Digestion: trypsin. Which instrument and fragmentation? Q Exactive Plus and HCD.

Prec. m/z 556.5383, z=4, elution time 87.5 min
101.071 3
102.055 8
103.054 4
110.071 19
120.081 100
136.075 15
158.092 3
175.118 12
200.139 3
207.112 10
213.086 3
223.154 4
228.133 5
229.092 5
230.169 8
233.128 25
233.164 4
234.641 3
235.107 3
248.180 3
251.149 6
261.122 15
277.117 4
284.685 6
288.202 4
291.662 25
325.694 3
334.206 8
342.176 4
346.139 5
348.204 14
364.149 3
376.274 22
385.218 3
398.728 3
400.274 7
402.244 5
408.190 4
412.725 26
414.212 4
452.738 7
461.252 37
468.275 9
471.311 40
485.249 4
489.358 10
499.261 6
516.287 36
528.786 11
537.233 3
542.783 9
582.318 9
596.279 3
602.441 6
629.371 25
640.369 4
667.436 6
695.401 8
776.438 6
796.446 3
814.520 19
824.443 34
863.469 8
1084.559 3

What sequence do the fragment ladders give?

Precursor at m/z 556.5383 and 4+, hence neutral mass 2222.124 Da.

y ladder, starting at 19.018 for water plus a proton, read from the C-terminus:
y1 175.118: +156.100 = R
y2 288.202: +113.084 = L/I
y3 402.244: +114.042 = N
y4 516.287: +114.043 = N
y5 629.371: +113.084 = L/I
y6 776.438: +147.067 = F
y7 863.469: +87.031 = S
Step from the final y ion to the whole peptide (MH+): 1359.66 = a gap, left open

b series (read from the N-terminus; start 1.007, a proton):
b2 468.275: +467.268 = maybe H + T, after taking off the terminal +229.16; order not shown
b3 582.318: +114.043 = N
b4 695.401: +113.083 = L/I
b5 824.443: +129.042 = E
b7 1084.559: +260.116 = maybe L/I + M(+15.99), or P + Y; order not shown

Across the two ladders, b 1084.559 to the complement of y 863.469: 276.11 = maybe E + F; order not shown

That gives <gap 467.268>NLE<gap 260.116><gap 276.11>SFLNNLR; these steps do not settle the rest. Read L as L or I.

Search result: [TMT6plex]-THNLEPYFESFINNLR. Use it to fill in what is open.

[TMT6plex]-TH weighs 467.270, for the gap of 467.268.
PY weighs 260.116, for the gap of 260.116.
FE weighs 276.111, for the gap of 276.11.
The whole peptide comes to 2222.132 Da, against 2222.124 measured.

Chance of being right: 99%
Labelled peaks: 175.118 = y1, 288.202 = y2, 402.244 = y3, 516.287 = y4, 629.371 = y5, 776.438 = y6, 863.469 = y7, 468.275 = b2, 234.641 = b2++, 582.318 = b3, 291.662 = b3++, 695.401 = b4, 348.204 = b4++, 824.443 = b5, 412.725 = b5++, 461.252 = b6++, 1084.559 = b7, 542.783 = b7++, 158.092 = y1-NH3, 385.218 = y3-NH3, 499.261 = y4-NH3, 452.738 = b6-NH3++, 796.446 = a5, 200.139 = int NL-CO, 207.112 = int SF-CO, 228.133 = int NL, 229.092 = int NN, 233.128 = int PY-CO, 235.107 = int SF, 261.122 = int PY, 277.117 = int FE, 342.176 = int INN, 346.139 = int FES-H2O, 364.149 = int FES, 408.190 = int PYF, 537.233 = int EPYF, 102.055 = imm. E, 110.071 = imm. H, 120.081 = imm. F, 136.075 = imm. Y, 230.169 = cleaved tag